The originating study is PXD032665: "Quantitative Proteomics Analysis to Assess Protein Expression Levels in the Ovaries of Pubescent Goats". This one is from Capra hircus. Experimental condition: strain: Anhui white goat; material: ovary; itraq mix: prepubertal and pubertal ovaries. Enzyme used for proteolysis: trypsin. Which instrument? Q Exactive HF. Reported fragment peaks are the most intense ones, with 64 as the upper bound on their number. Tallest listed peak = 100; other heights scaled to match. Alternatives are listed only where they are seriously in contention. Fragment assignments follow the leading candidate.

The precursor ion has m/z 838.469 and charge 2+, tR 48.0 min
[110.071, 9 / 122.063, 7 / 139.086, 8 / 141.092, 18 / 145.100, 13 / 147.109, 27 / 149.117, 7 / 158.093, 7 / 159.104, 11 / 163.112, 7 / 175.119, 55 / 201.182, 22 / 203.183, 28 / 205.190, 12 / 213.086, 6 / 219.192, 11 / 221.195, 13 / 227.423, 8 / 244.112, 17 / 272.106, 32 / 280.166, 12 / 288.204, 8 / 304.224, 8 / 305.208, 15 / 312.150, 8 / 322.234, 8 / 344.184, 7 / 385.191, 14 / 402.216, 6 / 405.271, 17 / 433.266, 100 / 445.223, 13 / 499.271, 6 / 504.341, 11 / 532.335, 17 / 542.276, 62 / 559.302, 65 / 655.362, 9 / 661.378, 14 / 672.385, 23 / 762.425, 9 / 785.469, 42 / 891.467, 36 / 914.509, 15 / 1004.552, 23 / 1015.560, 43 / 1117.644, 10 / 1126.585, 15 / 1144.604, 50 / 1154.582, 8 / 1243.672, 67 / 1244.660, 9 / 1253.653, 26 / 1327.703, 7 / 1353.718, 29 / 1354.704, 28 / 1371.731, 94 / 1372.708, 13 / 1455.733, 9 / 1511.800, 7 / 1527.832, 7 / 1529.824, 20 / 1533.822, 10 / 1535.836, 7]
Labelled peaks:
175.119	y1 +R
288.204	y2 +L
559.302	y4 +PC[Propionamide]
672.385	y5 +L
785.469	y6 +L
914.509	y7 +E
1015.560	y8 +T
1144.604	y9 +E
1243.672	y10 +V
433.266	b1 +[iTRAQ8plex]-Q
532.335	b2 +V
661.378	b3 +E
762.425	b4 +T
891.467	b5 +E
1004.552	b6 +L
1117.644	b7 +L
158.093	y1-NH3
445.223	y3-NH3
542.276	y4-NH3
655.362	y5-NH3
499.271	y8-H2O^2
1126.585	y9-H2O
1371.731	b9-NH3
405.271	a1
504.341	a2
244.112	int(PC[Propionamide]-CO)
272.106	int(PC[Propionamide])
344.184	int(TEL)
385.191	int(LPC[Propionamide])
Sequence: [iTRAQ8plex]-QVETELLPC[Propionamide]LR (confidence 75%); or something unlisted (confidence 25%)